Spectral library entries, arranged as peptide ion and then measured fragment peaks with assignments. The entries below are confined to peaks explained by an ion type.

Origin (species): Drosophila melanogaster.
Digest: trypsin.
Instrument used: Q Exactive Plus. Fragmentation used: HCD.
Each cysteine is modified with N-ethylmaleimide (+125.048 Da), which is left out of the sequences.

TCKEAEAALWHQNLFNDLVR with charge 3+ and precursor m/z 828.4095
948.989  100 y16(2+)
1013.512  99 y17(2+)
1077.559  83 y18(2+)
718.709  78 y18(3+)
990.537  63 y8
628.331  62 y10(2+)
1118.595  62 y9
302.117  53 a2
1255.655  49 y10
330.112  45 b2
587.250  44 b4
822.738  41 precursor-NH3(3+)
848.949  40 y14(2+)
763.410  38 y6
175.119  34 y1
913.474  32 y15(2+)
794.727  28 y19(3+)
387.271  28 y3
813.431  27 y13(2+)
721.370  24 y11(2+)
1441.733  23 y11
876.494  22 y7
822.403  21 precursor-H2O(3+)
357.159  20 int CK
1004.507  19 y17-H2O(2+)
658.286  19 b5
778.416  18 y12(2+)+i
747.345  17 b12(2+)
458.204  17 b3
1228.561  15 b10
777.917  15 y12(2+)
569.238  15 b4-H2O
860.909  13 b14(2+)
787.327  13 b6
1101.577  12 y9-NH3
Assignment confidence: 99%

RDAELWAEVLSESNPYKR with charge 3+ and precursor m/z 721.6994
980.479  100 y8
971.458  94 b8
1093.564  53 y9
1070.527  44 b9
764.406  37 y6
771.378  36 b6
842.416  31 b7
486.233  30 b8(2+)
585.300  28 b5
563.330  26 y4
175.117  25 y1
893.448  24 y7
535.767  22 b9(2+)
421.712  22 b7(2+)
490.744  21 y8(2+)
1192.631  17 y10
547.285  15 y9(2+)
159.090  14 immonium W
677.373  13 y5
201.085  11 int AE
201.122  11 int LS
386.193  10 b6(2+)
1183.615  8 b10
596.820  8 y10(2+)
300.192  7 int VLS
472.212  7 b4
1321.675  7 y11
1042.532  7 a9
963.458  6 y8-NH3
546.304  6 y4-NH3
661.343  6 y11(2+)
183.111  5 int LS-H2O
Assignment confidence: 99%

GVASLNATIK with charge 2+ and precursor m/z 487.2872
129.102  100 a2
157.097  46 b2
817.478  40 y8
86.097  34 immonium L/I
746.443  22 y7
72.082  22 immonium V
147.113  20 y1
84.082  12 immonium K-NH3
228.135  12 b3
546.326  10 y5
659.408  10 y6
260.197  10 y2
130.086  9 y1-NH3
215.139  9 int TI
159.077  4 int AS
799.467  4 y8-H2O
361.245  4 y3
131.082  4 int AS-CO
400.238  3 y8-H2O(2+)
432.282  3 y4
478.283  3 precursor-H2O(2+)
315.166  2 b4
Assignment confidence: 99%